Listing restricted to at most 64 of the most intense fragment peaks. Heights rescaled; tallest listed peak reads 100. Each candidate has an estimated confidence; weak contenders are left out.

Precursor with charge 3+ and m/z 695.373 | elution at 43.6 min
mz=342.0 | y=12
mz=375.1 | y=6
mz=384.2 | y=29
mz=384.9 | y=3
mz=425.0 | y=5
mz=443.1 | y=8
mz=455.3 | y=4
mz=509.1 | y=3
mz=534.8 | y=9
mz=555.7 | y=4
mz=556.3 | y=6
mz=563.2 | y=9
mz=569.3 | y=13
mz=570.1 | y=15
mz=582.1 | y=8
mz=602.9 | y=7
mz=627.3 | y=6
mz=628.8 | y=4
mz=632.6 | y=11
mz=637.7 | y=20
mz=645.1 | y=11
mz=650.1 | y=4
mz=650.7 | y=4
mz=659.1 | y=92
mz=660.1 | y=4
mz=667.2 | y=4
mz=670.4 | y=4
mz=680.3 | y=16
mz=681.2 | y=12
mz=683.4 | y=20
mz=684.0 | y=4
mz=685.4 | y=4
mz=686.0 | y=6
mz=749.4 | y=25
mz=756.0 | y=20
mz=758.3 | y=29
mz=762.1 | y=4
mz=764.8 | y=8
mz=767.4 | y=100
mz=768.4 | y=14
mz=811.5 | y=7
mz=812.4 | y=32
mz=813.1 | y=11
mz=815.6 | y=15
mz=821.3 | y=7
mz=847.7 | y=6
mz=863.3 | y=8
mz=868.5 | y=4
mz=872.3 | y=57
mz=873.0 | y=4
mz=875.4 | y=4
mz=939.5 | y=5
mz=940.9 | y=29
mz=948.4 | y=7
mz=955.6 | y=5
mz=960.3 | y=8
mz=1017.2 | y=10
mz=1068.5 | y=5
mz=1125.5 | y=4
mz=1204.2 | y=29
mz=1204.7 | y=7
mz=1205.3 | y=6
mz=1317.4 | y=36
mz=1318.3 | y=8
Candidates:
* GINSALEQFDEIPTPVVVR (very high, 99%)
Modified residues: none; Molecular formula: C93H150N24O30; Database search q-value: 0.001
Labelled peaks: y7++ (384.2); b5-H2O (425.0); b5 (443.1); b6 (556.3); y10++ (563.2); y5 (569.3); b12-H2O++ (650.1); b12++ (659.1); b7-H2O (667.2); y6 (670.4); b7 (685.4); b14-H2O++ or y7-H2O (749.4); y13-H2O++ (756.0); b14++ (758.3); y13++ (764.8); y7 (767.4); y7 isotope (768.4); y14-H2O++ (812.4); y14++ (821.3); y8-NH3 (863.3); b9 (960.3); b11 (1204.2); b12 (1317.4); b12 isotope (1318.3)

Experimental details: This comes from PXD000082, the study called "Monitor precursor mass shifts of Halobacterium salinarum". Species listed for the study: Halobacterium salinarum and Homo sapiens. Conditions of this sample: strain: NRC-1; material: gas vesicle-depleted cell lysate; medium: complex Halobacterium medium with trace metals (CM+). Protease: trypsin. Spectra were acquired by CID fragmentation; the instrument was LTQ Orbitrap. Fragment tolerance: 0.5 m/z.